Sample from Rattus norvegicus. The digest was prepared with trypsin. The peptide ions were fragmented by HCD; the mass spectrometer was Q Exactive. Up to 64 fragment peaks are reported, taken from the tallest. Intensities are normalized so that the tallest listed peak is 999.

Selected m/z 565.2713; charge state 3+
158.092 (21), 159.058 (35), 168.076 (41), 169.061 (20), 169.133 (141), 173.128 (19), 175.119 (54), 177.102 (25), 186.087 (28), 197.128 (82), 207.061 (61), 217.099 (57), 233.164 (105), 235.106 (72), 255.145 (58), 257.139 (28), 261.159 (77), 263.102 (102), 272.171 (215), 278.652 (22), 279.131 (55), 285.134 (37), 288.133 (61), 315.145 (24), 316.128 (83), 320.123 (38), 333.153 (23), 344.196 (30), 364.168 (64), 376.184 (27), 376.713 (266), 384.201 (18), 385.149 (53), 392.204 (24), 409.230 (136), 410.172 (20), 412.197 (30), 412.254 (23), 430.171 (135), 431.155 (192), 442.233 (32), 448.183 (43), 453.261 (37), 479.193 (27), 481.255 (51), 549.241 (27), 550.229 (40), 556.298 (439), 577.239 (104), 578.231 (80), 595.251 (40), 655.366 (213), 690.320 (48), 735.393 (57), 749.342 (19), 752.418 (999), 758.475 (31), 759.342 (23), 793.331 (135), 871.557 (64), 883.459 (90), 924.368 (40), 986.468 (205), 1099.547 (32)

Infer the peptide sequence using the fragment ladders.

The 3+ precursor ion, m/z 565.2713, has neutral mass 1692.792 Da.

The y-ion series, read from the C-terminus, with a start of 19.018 (water plus a proton):
y1 175.119: +156.101 = R
y2 272.171: +97.052 = P
y3 409.230: +137.059 = H
y4 556.298: +147.068 = F
y5 655.366: +99.068 = V
y6 752.418: +97.052 = P
y7 883.459: +131.041 = M
y8 986.468: +103.009 = C
y9 1099.547: +113.079 = L/I
From: last y ion; to: whole peptide (MH+); difference: 594.25 = a gap (residues unknown)

b ladder as read from the N-terminus, with a proton (1.007) as the base:
b2 186.087: +185.080 = a gap that could be A + N, or G + Q
b3 333.153: +147.066 = F
b4 448.183: +115.030 = D
b5 595.251: +147.068 = F

Combined: [185.080 Da]FDFLCMPVFHPR. These steps give only the mass of each gap. L stands for leucine or isoleucine, which have the same mass.

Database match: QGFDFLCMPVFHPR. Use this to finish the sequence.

QG accounts for the 185.080 gap (calc. 185.080).
Its calculated mass is 1692.790 Da, and the precursor gives 1692.792.

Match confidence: 99%
Explained peaks:
  158.092 a2
  168.076 b2-H2O
  169.061 b2-NH3
  169.133 PV-CO internal
  175.119 y1
  186.087 b2
  197.128 PV internal
  217.099 LC internal
  233.164 FL-CO internal
  235.106 FD-CO internal
  255.145 y2-NH3
  257.139 FH-CO internal
  261.159 FL internal
  263.102 FD internal
  272.171 y2
  278.652 y4++
  285.134 FH internal
  315.145 b3-H2O
  316.128 b3-NH3
  320.123 GFD internal
  333.153 b3
  344.196 PVF internal
  364.168 FLC internal
  376.184 DFL internal
  376.713 y6++
  384.201 VFH internal
  392.204 y3-NH3
  409.230 y3
  410.172 FDF internal
  430.171 b4-H2O
  431.155 b4-NH3
  442.233 y7++
  448.183 b4
  479.193 DFLC internal
  481.255 PVFH internal
  556.298 y4
  577.239 b5-H2O
  595.251 b5
  655.366 y5
  690.320 b6-H2O
  735.393 y6-NH3
  752.418 y6
  793.331 b7-H2O
  883.459 y7
  924.368 b8-H2O
  986.468 y8
  1099.547 y9